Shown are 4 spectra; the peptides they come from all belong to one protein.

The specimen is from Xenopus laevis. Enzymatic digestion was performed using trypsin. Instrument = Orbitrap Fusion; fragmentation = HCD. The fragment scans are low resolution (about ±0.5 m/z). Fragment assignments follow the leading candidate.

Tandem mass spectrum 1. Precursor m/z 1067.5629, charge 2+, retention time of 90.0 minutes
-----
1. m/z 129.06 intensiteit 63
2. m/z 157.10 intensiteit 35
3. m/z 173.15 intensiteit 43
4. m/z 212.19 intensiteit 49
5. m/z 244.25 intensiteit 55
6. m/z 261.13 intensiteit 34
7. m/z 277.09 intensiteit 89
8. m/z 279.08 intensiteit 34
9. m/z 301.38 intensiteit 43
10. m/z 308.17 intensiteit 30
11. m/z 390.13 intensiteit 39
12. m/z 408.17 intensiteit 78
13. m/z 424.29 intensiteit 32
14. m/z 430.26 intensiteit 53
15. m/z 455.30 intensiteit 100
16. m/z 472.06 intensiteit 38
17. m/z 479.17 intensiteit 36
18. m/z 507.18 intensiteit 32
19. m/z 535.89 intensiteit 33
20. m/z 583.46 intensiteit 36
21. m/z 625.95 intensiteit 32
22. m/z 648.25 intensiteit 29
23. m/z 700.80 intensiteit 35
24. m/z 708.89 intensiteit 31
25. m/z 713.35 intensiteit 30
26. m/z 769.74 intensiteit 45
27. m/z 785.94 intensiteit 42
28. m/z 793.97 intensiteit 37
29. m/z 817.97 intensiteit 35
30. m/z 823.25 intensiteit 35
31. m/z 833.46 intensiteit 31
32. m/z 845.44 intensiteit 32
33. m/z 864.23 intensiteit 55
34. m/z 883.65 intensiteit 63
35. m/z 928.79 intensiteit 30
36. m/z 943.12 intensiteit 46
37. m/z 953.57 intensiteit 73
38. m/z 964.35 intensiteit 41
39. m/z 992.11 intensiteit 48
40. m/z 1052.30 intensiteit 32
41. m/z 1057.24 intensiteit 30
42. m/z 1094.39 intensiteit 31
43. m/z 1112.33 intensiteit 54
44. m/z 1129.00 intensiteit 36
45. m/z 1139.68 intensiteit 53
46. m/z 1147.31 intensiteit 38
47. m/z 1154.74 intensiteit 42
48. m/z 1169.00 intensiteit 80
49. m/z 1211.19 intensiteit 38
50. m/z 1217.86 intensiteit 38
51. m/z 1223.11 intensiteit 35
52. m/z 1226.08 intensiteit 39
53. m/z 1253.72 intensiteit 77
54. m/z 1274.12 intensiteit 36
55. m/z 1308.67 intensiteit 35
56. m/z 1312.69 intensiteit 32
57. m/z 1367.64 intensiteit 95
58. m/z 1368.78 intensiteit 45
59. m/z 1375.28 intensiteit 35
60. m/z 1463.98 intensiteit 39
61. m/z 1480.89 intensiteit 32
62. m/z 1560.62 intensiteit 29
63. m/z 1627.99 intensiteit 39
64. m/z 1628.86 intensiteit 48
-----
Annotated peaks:
  455.30 y4
  1367.64 y12
  277.09 b2
  408.17 b3
  1253.72 y11
  953.57 y8
  864.23 y15²⁺
  244.25 y2
  1139.68 y10
  1628.86 y14 isotope
  1368.78 y12 isotope
  1627.99 y14
  390.13 b3-H2O
  583.46 y5
  1480.89 y13
  507.18 b4
Proposed peptide: EFMVFLNNSVAWLKPNPK (almost certain)

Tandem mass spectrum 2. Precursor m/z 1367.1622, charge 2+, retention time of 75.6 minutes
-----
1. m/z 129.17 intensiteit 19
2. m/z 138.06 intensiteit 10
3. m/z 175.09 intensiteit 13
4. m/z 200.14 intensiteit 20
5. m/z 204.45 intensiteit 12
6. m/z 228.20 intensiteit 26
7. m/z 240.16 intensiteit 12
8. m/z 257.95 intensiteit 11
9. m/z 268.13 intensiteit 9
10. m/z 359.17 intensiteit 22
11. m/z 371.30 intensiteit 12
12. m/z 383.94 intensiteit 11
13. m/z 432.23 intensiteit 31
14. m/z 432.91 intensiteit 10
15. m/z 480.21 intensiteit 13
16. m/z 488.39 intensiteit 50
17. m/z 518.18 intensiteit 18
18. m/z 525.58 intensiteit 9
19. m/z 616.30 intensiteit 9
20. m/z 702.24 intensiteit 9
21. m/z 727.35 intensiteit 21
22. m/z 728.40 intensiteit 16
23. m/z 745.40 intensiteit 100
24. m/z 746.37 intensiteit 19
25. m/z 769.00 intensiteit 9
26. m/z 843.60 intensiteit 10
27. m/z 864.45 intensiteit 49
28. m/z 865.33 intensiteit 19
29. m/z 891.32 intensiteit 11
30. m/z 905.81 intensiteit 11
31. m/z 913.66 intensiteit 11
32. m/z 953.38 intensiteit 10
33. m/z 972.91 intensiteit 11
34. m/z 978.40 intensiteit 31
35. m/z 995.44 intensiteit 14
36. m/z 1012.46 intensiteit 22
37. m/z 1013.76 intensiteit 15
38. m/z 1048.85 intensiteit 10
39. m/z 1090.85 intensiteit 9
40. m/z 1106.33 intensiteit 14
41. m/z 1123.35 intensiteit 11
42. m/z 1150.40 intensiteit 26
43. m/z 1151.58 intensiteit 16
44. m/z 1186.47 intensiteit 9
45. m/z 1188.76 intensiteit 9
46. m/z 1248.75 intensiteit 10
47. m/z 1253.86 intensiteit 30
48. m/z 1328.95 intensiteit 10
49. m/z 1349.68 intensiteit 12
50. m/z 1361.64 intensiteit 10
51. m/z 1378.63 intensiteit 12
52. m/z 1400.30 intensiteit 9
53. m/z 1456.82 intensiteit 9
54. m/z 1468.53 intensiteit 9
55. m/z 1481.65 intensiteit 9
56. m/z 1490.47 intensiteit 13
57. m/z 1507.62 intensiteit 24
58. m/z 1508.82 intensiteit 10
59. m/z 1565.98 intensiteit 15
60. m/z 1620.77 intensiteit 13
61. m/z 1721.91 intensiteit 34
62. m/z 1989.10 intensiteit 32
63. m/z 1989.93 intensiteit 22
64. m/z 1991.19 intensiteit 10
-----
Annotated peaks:
  745.40 b6
  488.39 b4
  864.45 y7
  1721.91 y15
  1989.10 y18
  432.23 y3
  978.40 y8
  1253.86 y22²⁺
  228.20 b2
  1150.40 y10
  1507.62 y13
  1989.93 y18 isotope
  1012.46 b9
  359.17 b3
  727.35 b6-H2O
  200.14 a2
  865.33 y7 isotope
  746.37 b6 isotope
  1151.58 y10 isotope
  995.44 b9-NH3
  1620.77 y14
  175.09 y1
  1378.63 y12
  913.66 b8
  1508.82 y13 isotope
  1361.64 y12-NH3
  616.30 b5
Proposed peptide: NIMEKEPAVTIEIDATNPGYDAWR (almost certain)

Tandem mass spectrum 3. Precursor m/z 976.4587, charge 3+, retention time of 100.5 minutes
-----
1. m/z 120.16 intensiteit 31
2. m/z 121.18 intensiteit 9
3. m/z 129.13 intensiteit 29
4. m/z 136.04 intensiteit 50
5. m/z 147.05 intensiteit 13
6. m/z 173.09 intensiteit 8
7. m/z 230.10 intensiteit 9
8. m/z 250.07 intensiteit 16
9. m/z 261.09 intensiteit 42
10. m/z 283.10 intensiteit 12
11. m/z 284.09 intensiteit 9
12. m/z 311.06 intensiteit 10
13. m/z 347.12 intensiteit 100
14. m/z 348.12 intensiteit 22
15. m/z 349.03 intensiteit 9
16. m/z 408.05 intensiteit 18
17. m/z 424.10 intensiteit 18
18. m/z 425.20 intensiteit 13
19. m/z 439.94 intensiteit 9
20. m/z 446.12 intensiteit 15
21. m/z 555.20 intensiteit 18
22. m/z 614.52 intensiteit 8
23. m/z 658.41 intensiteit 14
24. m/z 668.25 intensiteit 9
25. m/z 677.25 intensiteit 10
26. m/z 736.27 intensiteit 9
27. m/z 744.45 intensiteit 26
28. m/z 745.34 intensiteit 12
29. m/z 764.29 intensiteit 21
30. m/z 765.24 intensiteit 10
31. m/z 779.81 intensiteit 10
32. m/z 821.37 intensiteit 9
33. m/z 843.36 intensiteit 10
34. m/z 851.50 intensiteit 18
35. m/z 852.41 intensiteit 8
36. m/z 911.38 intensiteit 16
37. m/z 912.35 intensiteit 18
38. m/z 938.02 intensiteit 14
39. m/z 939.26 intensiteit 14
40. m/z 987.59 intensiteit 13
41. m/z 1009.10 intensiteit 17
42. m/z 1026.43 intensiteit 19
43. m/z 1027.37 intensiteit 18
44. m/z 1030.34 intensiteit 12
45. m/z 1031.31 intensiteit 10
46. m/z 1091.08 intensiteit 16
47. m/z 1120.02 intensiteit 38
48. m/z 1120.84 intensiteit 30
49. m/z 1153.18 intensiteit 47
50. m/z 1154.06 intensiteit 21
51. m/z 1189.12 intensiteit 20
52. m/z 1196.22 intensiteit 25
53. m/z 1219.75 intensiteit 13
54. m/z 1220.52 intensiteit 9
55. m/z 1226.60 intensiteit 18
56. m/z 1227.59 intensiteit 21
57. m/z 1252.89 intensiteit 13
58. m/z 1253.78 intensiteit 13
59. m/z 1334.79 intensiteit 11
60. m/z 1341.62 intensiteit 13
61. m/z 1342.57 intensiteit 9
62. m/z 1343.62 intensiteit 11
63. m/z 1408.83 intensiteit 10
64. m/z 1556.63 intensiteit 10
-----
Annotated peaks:
  347.12 y3
  136.04 immonium Y
  261.09 b2
  120.16 immonium F
  129.13 y1-H2O
  744.45 b12²⁺
  764.29 y8
  1227.59 b10-NH3
  1189.12 b21-H2O²⁺
  1026.43 y10
  424.10 b3
  1226.60 y12
  851.50 b14²⁺
  1009.10 b17²⁺
  250.07 y2
  911.38 y9
  446.12 y4
  1252.89 y23²⁺
  1341.62 y13
  147.05 y1
  1030.34 b8
  677.25 y7
  765.24 y8 isotope
  1342.57 y13 isotope
  668.25 b5
Proposed peptide: [Acetyl]-AFYEDYKALTKDVDSLDFSGSSVPCK (almost certain)

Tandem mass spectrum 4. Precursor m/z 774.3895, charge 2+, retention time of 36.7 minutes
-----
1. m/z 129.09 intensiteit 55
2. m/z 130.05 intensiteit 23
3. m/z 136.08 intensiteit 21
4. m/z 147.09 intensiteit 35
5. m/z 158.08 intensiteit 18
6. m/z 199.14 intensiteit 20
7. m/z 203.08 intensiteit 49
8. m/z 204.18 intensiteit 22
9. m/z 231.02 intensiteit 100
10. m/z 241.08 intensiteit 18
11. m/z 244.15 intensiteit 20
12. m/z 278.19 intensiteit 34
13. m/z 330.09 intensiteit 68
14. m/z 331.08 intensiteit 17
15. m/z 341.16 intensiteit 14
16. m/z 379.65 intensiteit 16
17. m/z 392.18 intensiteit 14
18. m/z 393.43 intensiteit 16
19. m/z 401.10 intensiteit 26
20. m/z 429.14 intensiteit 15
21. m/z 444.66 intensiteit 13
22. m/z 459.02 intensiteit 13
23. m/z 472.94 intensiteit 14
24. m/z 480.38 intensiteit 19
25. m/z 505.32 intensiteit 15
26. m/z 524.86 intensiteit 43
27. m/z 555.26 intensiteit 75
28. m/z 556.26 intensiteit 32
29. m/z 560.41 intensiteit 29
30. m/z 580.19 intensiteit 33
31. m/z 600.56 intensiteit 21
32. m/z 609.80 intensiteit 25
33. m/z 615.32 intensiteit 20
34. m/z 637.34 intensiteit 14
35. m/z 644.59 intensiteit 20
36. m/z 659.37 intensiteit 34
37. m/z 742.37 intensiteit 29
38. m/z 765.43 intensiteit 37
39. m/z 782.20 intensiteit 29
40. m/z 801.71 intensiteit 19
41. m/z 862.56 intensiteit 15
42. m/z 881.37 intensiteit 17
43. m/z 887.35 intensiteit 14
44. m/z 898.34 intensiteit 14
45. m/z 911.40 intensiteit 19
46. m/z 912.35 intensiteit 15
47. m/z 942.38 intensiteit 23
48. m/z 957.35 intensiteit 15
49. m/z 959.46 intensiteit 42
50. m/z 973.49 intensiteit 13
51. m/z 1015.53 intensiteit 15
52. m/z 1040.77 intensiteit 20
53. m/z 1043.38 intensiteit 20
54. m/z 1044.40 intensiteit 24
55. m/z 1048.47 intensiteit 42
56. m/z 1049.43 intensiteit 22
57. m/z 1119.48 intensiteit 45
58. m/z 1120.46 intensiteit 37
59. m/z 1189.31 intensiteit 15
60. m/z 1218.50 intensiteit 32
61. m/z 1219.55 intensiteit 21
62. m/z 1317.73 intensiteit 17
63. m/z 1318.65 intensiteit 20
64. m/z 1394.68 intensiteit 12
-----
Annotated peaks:
  231.02 b2
  330.09 b3
  129.09 y1-H2O
  203.08 a2
  1119.48 y9
  524.86 y8²⁺
  1048.47 y8
  765.43 precursor-H2O²⁺
  1120.46 y9 isotope
  147.09 y1
  659.37 y11²⁺
  278.19 y2
  1218.50 y10
  560.41 y9²⁺
  782.20 y6
  401.10 a4
  609.80 y10²⁺
  1049.43 y8 isotope
  136.08 immonium Y
  1219.55 y10 isotope
  1043.38 b9
  911.40 y7
  1317.73 y11
  505.32 y4
  429.14 b4
  637.34 b6
  392.18 y3
Proposed peptide: MVVVAHENYLNMK (almost certain)

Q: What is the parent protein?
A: TRPM8 channel-associated factor homolog (LOC108711268, A0A1L8GZZ1).

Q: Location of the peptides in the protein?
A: AFYEDYKALTKDVDSLDFSGSSVPCK (2-27), MVVVAHENYLNMK (58-70), EFMVFLNNSVAWLKPNPK (71-88), NIMEKEPAVTIEIDATNPGYDAWR (506-529).

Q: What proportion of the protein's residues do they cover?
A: Together they cover 81 out of 904 residues (9%).